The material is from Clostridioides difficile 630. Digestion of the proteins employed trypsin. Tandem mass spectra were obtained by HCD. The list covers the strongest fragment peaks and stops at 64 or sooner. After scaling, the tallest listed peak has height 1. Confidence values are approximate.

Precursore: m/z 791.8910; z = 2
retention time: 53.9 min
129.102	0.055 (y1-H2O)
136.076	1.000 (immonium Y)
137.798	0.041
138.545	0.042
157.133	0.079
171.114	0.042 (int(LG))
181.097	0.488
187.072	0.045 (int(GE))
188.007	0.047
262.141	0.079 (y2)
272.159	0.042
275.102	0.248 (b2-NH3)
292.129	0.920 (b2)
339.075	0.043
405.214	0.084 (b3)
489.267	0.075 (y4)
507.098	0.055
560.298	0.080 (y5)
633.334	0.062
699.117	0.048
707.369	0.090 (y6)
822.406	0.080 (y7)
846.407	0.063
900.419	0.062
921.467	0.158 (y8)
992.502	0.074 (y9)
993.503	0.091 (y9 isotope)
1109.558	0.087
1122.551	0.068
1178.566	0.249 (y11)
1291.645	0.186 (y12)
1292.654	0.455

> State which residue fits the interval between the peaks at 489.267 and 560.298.
Gap 71.031: alanine (A), residue mass 71.037.

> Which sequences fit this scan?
{"YQLGEAVDFANIDK": 0.99}

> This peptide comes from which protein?
Elongation factor Tu (tuf1, Q18CE4), residues 40 to 53.

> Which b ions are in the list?
b2 and b3.

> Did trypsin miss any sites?
No, none.

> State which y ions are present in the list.
y2, y4, y5, y6, y7, y8, y9, y11 and y12.